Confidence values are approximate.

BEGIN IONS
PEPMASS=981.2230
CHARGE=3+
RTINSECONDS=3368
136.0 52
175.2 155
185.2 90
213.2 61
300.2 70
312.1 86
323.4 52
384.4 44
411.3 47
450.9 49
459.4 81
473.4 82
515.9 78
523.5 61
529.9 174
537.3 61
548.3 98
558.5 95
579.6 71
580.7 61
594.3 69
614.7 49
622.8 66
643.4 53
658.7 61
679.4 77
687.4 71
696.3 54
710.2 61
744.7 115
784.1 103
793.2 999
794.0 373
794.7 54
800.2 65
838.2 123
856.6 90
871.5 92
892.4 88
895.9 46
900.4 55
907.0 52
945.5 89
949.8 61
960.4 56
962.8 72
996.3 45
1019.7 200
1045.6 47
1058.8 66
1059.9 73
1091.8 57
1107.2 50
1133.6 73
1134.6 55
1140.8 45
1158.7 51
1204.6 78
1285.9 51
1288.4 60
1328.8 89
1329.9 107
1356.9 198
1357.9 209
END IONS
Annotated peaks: 175.2 -> y1 +R, 312.1 -> y2 +H, 411.3 -> y3 +V, 548.3 -> y4 +H, 1133.6 -> y10, 744.7 -> y14^2, 793.2 -> y15^2 +P, 892.4 -> y18^2 +AGA, 945.5 -> b8, 473.4 -> b8^2, 1058.8 -> b9 +I, 529.9 -> b9^2, 1285.9 -> b12 +VAG, 1356.9 -> b13 +A, 784.1 -> y15-H2O^2, 1328.8 -> a13, 871.5 -> y7-NH3 or b26-H2O^3, 1134.6 -> y10 M+1, 1357.9 -> b13 M+1
Plausible peptides:
* YKRGELVVIVAGAPPGTVGSTNLIHVHR as its M+1 isotope	90%
PTMs: none
Elemental formula: C132H218N40O36
Explained intensity: 46%
Cleavages seen: 11 of 27
Residues whose order the peaks leave open: Y1-V8, A11-G12, P15-V18, G19-I24

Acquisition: The material is from Mycolicibacterium smegmatis. Sample conditions: material: whole cells; medium: Middlebrook 7H9; time: mid-exponential phase (OD600 0.8); genotype: wild type. Enzyme used for proteolysis: trypsin. Spectrometer: Orbitrap Fusion. Fragment tolerance: 0.5 m/z.